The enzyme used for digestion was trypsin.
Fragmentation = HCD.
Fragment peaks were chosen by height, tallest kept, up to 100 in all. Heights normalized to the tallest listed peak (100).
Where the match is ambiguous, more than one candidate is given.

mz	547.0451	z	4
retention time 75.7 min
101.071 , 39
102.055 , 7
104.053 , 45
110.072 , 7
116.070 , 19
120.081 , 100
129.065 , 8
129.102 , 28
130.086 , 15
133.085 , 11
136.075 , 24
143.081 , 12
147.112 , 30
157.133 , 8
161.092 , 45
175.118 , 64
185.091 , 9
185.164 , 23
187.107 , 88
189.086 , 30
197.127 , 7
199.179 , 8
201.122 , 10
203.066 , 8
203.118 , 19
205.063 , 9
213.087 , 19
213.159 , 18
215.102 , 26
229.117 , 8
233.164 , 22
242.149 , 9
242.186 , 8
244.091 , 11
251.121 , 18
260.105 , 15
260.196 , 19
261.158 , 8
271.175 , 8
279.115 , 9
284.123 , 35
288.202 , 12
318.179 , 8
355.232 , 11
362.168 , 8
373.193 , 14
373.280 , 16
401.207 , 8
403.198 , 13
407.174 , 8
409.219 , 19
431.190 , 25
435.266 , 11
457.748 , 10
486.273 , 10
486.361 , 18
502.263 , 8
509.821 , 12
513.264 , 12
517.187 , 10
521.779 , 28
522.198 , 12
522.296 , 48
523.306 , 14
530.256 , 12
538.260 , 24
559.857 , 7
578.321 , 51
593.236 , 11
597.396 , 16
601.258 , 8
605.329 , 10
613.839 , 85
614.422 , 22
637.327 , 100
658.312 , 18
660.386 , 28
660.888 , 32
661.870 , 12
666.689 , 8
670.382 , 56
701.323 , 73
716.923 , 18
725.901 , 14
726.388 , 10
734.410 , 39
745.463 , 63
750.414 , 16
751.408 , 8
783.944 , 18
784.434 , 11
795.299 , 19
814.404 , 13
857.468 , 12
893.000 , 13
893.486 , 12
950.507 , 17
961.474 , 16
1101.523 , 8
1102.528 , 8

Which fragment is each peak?
y1 +R 175.118
y6++ 401.207
y7++ +L 457.748
y8++ +Q 521.779
y9++ +L 578.321
y10++ +A 613.839
y11++ +I 670.382
y12++ +Q 734.410
y13++ +V 783.944
y15++ +AF 893.000
y16++ +D 950.507
b2 +TS 189.086
y8-NH3++ 513.264
y10-NH3++ 605.329
y11-NH3++ 661.870
y12-NH3++ 725.901
b6-H2O 601.258
a2 161.092
internal PDA 284.123
internal AFV 318.179
internal LQL 355.232
internal PDAF 431.190
internal PDAFV 530.256
imm Q 101.071
imm H 110.072
imm F 120.081

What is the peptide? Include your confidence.
1. TSPDAFVQIALQLAHFRDR	99%